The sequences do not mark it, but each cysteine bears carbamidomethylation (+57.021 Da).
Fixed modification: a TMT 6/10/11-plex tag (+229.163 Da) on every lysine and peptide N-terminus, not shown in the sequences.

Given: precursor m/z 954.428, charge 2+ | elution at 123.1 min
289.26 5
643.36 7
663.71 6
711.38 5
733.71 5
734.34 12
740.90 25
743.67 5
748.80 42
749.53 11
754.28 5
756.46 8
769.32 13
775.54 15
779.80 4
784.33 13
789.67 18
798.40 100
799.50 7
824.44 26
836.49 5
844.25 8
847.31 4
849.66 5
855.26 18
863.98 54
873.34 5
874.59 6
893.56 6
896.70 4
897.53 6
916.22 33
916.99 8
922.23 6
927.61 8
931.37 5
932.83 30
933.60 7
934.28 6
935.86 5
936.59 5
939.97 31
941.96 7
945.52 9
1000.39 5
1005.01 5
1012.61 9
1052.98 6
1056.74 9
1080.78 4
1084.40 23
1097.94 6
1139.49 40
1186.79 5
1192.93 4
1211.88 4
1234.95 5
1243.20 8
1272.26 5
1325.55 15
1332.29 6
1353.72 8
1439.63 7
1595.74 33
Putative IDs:
#1 SFCSIEGEWNGVMY (confidence 90%)
Protein's organism: Homo sapiens
Measured neutral mass: 1906.841 Da
Peptide ends: one end was not made by the enzyme
Residues the ladder does not order: S1-S4, E6-E8, G11-V12, M13-Y14
Marked peaks: {"a1": 289.26, "b4": 711.38, "y6": 769.32, "b5": 824.44, "p-H2O++": 945.52, "y9": 1084.40, "b8": 1139.49, "b9": 1325.55, "b10": 1439.63, "b12": 1595.74}

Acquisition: Biological source: Homo sapiens. Recorded for this sample: fraction: 2. Digestion was done with trypsin. Fragment spectra were generated by CID and measured on Orbitrap Fusion Lumos. The fragment scans are low resolution (about ±0.5 m/z).